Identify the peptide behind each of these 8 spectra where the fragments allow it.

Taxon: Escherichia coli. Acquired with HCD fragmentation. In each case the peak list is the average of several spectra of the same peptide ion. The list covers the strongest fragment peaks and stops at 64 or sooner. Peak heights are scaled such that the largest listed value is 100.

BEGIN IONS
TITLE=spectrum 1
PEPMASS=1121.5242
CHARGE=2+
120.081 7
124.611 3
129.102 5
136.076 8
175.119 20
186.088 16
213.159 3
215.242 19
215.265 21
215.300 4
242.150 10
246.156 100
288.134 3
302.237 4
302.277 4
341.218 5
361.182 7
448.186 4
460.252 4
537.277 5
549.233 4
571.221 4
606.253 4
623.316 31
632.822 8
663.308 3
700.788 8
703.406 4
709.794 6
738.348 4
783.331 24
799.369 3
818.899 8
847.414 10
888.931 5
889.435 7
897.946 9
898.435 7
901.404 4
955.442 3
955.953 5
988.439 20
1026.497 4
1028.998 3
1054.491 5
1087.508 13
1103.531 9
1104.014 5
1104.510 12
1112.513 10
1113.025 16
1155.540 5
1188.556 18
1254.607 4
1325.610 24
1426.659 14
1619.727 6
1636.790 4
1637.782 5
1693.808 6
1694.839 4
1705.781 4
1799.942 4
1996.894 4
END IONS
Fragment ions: [(175.12, "y1+ +R"), (246.16, "y2+ +A"), (361.18, "y3+ +D"), (460.25, "y4+ +V"), (623.32, "y5+ +Y"), (738.35, "y6+ +D"), (901.40, "y7+ +Y"), (988.44, "y8+ +S"), (1087.51, "y9+ +V"), (1188.56, "y10+ +T"), (1325.61, "y11+ +H"), (663.31, "y11++"), (1426.66, "y12+ +T"), (1636.79, "y14+ +PL"), (818.90, "y14++"), (1693.81, "y15+ +G"), (847.41, "y15++"), (897.95, "y16++ +T"), (955.44, "y17++ +D"), (1029.00, "y18++ +F"), (186.09, "b2+ +AN"), (448.19, "b4+ +FD"), (549.23, "b5+ +T"), (606.25, "b6+ +G"), (1054.49, "b10+"), (1155.54, "b11+ +T"), (1254.61, "b12+ +V"), (1619.73, "b15+ +SYD"), (1996.89, "b18+ +YVD"), (888.93, "y16-H2O++"), (889.44, "y16-NH3++"), (799.37, "b8-NH3+"), (1026.50, "a10+"), (1112.51, "precursor-H2O++"), (1113.03, "precursor-NH3++"), (120.08, "F immonium"), (136.08, "Y immonium"), (898.44, "y16++ iso1"), (955.95, "y17++ iso1"), (1637.78, "y14+ iso1"), (1694.84, "y15+ iso1")]
Putative peptide: ANFDTGPLTHTVSYDYVDAR [0.99]
Elemental formula: C99H144N26O34

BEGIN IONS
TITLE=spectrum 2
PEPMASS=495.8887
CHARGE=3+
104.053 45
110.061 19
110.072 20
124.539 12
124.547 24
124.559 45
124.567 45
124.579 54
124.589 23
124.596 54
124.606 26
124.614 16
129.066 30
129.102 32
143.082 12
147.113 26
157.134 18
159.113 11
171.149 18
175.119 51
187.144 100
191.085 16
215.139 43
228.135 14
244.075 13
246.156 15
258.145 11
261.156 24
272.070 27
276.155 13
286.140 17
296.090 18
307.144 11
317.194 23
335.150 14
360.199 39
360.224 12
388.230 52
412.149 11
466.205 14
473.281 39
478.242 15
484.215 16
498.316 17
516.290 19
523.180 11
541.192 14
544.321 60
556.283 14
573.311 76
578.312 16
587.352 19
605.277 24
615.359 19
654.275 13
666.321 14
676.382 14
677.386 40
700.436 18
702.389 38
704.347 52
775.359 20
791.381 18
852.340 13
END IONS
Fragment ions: [(175.12, "y1+ +R"), (246.16, "y2+ +A"), (317.19, "y3+ +A"), (388.23, "y4+ +A"), (516.29, "y5+ +Q"), (573.31, "y6+ +G"), (704.35, "y7+ +M"), (791.38, "y8+ +S"), (129.07, "b2+ +AG"), (556.28, "y6-NH3+"), (484.22, "b7-H3PO4+"), (104.05, "M immonium")]
Putative peptide: AGGGS[Phospho]ATLSMGQAAAR [0.50]; or AGGGSAT[Phospho]LSMGQAAAR [0.45]

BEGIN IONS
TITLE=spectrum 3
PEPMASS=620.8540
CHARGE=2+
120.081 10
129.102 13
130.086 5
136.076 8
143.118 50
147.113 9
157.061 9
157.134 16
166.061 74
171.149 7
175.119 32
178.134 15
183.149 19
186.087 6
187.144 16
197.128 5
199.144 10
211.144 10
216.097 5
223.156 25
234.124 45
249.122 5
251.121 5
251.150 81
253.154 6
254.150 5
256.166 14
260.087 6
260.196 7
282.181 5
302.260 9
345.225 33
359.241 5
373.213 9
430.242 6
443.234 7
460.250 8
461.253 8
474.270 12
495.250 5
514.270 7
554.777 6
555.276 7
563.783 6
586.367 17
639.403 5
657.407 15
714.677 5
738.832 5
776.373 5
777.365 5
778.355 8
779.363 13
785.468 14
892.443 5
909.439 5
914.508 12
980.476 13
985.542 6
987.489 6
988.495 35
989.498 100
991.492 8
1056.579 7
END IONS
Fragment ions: [(175.12, "y1+ +R"), (359.24, "y3+ +AI"), (586.37, "y6+ +GAV"), (657.41, "y7+ +A"), (785.47, "y8+ +Q"), (914.51, "y9+ +E"), (985.54, "y10+ +A"), (1056.58, "y11+ +A"), (256.17, "b3+ +ALA"), (157.13, "a2+")]
Putative peptide: ALAAEQAGAVAIR [0.90]
Elemental formula: C53H93N17O17

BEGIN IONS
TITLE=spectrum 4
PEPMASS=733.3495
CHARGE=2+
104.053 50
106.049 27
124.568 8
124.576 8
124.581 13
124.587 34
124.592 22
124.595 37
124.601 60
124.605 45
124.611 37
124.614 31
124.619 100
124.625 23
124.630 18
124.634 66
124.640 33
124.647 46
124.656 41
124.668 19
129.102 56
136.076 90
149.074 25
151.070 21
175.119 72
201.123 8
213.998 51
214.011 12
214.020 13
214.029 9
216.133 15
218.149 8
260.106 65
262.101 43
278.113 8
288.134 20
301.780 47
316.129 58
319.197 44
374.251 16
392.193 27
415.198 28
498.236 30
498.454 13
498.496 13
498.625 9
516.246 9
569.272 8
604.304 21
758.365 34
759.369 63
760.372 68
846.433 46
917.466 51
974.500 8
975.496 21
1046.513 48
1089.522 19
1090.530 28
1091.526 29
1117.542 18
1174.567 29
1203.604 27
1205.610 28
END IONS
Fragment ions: [(175.12, "y1+ +R"), (374.25, "y3+ +AK"), (604.30, "y5+ +DD"), (846.43, "y7+ +IE"), (917.47, "y8+ +A"), (1046.51, "y9+ +E"), (1117.54, "y10+ +A"), (1174.57, "y11+ +G"), (278.11, "GYG internal"), (136.08, "Y immonium")]
Putative peptide: AGYGAEAIEDDAKR [0.99]
Elemental formula: C61H96N18O24

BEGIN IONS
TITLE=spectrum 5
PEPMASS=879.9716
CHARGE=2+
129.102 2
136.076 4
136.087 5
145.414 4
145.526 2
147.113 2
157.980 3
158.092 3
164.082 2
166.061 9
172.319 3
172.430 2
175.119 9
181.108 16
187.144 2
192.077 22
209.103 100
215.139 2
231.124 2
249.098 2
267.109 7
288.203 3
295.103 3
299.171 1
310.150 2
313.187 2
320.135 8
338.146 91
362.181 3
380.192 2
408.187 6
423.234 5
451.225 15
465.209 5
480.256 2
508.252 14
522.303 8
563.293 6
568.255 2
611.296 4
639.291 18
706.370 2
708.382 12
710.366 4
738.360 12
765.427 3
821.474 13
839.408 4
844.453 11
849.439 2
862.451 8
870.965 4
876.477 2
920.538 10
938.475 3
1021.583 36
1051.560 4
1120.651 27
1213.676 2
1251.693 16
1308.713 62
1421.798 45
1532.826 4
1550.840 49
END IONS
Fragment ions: [(175.12, "y1+ +R"), (288.20, "y2+ +L"), (522.30, "y4+ +AY"), (708.38, "y5+ +W"), (821.47, "y6+ +L"), (920.54, "y7+ +V"), (1021.58, "y8+ +T"), (1120.65, "y9+ +V"), (1251.69, "y10+ +M"), (1421.80, "y12+ +LG"), (1550.84, "y13+ +E"), (844.45, "y14++ +H"), (209.10, "b2+ +AH"), (338.15, "b3+ +E"), (508.25, "b5+ +LG"), (639.29, "b6+ +M"), (738.36, "b7+ +V"), (839.41, "b8+ +T"), (938.48, "b9+ +V"), (1051.56, "b10+ +L"), (158.09, "y1-NH3+"), (1532.83, "y13-H2O+"), (320.14, "b3-H2O+"), (181.11, "a2+"), (310.15, "a3+"), (480.26, "a5+"), (611.30, "a6+"), (710.37, "a7+"), (870.97, "precursor-H2O++"), (249.10, "HE-H2O internal"), (267.11, "HE internal"), (362.18, "HEL-H2O internal"), (380.19, "HEL internal"), (136.08, "Y immonium")]
Putative peptide: AHELGMVTVLWAYLR [0.99]
Elemental formula: C82H127N21O20S

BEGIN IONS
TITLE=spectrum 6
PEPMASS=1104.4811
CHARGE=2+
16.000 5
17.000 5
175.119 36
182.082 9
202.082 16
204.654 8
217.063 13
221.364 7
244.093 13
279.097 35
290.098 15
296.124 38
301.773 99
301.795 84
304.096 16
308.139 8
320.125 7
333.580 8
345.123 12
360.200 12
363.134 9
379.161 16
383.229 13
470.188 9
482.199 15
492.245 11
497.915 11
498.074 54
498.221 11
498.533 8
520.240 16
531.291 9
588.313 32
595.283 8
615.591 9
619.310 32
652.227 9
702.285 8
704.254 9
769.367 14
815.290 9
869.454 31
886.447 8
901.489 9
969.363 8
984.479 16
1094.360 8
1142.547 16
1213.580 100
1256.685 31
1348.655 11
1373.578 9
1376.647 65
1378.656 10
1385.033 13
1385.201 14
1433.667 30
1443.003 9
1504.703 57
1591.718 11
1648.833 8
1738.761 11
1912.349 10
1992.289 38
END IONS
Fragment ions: [(182.08, "y1+ +Y"), (296.12, "y2+ +N"), (470.19, "y4+ +SS"), (704.25, "y6+ +SM[Oxidation]"), (244.09, "b3+ +AGD"), (520.24, "b5+ +YL"), (619.31, "b6+ +V"), (869.45, "b8+ +LH"), (984.48, "b9+ +D"), (1142.55, "b11+ +TG"), (1213.58, "b12+ +A"), (1376.65, "b13+ +Y"), (1433.67, "b14+ +G"), (1504.70, "b15+ +A"), (1738.76, "b17+ +SM[Oxidation]"), (279.10, "y2-NH3+"), (815.29, "y8-NH3+"), (492.25, "a5+"), (1348.66, "a13+"), (363.13, "GASM[Oxidation] internal"), (379.16, "YGAS internal")]
Putative peptide: AGDYLVLHDTGAYGASM[Oxidation]SSNY [0.99]
Elemental formula: C95H138N24O35S

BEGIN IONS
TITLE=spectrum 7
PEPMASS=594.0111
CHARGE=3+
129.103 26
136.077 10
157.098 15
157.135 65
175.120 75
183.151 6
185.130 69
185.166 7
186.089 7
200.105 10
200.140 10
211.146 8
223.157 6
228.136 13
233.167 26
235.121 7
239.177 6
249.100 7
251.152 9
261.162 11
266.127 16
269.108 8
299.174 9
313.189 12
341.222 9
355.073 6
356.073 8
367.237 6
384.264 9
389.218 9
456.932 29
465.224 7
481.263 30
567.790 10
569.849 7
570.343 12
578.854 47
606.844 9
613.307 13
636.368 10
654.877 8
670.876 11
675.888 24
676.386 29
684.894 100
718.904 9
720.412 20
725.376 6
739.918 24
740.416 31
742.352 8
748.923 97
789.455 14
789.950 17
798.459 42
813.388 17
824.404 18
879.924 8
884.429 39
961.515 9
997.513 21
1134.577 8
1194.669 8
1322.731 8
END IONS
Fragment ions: [(175.12, "y1+ +R"), (578.85, "y10++"), (636.37, "y11++ +D"), (684.89, "y12++ +P"), (720.41, "y13++ +A"), (748.92, "y14++ +G"), (798.46, "y15++ +V"), (185.13, "b2+ +AL"), (341.22, "b4+ +VG"), (569.85, "y10-H2O++"), (570.34, "y10-NH3++"), (675.89, "y12-H2O++"), (676.39, "y12-NH3++"), (739.92, "y14-H2O++"), (740.42, "y14-NH3++"), (789.46, "y15-H2O++"), (789.95, "y15-NH3++"), (157.14, "a2+"), (129.10, "VG-CO internal"), (157.10, "VG internal"), (228.14, "VGA internal")]
Putative peptide: ALVGAPDGSLIIRGERR [0.90]
Elemental formula: C76H134N26O23

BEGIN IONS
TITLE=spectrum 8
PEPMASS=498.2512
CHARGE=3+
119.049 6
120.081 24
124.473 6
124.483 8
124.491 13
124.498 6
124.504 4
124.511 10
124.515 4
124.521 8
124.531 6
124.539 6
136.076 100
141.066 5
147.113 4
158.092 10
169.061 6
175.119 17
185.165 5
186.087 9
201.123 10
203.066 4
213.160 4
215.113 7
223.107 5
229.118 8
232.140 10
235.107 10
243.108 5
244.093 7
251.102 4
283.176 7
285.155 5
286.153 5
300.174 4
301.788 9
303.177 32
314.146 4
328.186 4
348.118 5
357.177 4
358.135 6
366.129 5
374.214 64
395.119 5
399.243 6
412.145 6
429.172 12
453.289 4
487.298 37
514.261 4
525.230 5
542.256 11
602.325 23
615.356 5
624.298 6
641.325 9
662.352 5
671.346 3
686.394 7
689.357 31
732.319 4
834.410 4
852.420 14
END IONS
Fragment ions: [(175.12, "y1+ +R"), (232.14, "y2+ +G"), (303.18, "y3+ +A"), (374.21, "y4+ +A"), (487.30, "y5+ +L"), (602.33, "y6+ +D"), (689.36, "y7+ +S"), (852.42, "y8+ +Y"), (186.09, "b2+ +AN"), (314.15, "b3+ +Q"), (429.17, "b4+ +D"), (542.26, "b5+ +L"), (641.33, "b6+ +V"), (215.11, "y2-NH3+"), (671.35, "y7-H2O+"), (834.41, "y8-H2O+"), (169.06, "b2-NH3+"), (412.15, "b4-NH3+"), (525.23, "b5-NH3+"), (624.30, "b6-NH3+"), (158.09, "a2+"), (286.15, "a3+"), (514.26, "a5+"), (185.17, "LV-CO internal"), (201.12, "DL-CO internal"), (203.07, "SD internal"), (213.16, "LV internal"), (223.11, "YS-CO internal"), (229.12, "DL internal"), (243.11, "NQ internal"), (244.09, "QD internal"), (251.10, "YS internal"), (328.19, "DLV internal"), (348.12, "YSD-H2O internal"), (357.18, "QDL internal"), (358.14, "NQD internal"), (366.13, "YSD internal"), (136.08, "Y immonium")]
Putative peptide: ANQDLVYSDLAAGR [0.99]
Elemental formula: C63H101N19O23